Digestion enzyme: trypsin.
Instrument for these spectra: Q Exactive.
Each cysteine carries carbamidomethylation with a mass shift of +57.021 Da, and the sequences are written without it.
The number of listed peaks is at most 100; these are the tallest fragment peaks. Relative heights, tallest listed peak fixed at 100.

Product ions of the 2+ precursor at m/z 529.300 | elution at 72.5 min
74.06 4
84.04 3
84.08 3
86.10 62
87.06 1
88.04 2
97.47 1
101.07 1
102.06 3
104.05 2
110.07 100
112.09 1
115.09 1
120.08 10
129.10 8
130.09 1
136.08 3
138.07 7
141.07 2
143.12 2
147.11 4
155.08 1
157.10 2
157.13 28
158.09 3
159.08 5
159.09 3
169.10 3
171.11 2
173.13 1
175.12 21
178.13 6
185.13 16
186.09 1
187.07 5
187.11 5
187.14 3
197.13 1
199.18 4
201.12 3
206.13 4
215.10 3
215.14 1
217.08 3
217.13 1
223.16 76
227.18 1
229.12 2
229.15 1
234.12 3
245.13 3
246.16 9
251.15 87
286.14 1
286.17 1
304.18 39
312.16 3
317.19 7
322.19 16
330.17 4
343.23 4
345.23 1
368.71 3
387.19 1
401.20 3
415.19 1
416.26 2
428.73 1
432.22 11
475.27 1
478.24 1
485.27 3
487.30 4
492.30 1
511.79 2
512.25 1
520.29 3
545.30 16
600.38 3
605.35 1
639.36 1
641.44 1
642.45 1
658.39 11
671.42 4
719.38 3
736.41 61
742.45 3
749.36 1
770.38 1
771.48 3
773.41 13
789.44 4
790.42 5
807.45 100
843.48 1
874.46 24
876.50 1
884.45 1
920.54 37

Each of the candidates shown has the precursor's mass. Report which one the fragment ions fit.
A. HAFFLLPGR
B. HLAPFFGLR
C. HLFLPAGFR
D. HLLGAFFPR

B (HLAPFFGLR). Matching the b and y ions to the spectrum gives 2 for A, 10 for B, 7 for C and 6 for D.

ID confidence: near certain
Peak labels:
imm(L/I): 86.10
imm(H): 110.07
imm(R-17): 112.09
imm(F): 120.08
internal-GL-28: 143.12
internal-LA-28: 157.13
y1-17: 158.09
internal-AP: 169.10
internal-GL: 171.11
y1: 175.12
internal-LA: 185.13
internal-PF-28: 217.13
a2: 223.16
internal-PF: 245.13
b2: 251.15
b3-18: 304.18
b3: 322.19
y3: 345.23
y6^2: 368.71
y4-17: 475.27
y4: 492.30
parent-18^2: 520.29
y5: 639.36
y6-17: 719.38
y6: 736.41
y7-17: 790.42
y7: 807.45
y8: 920.54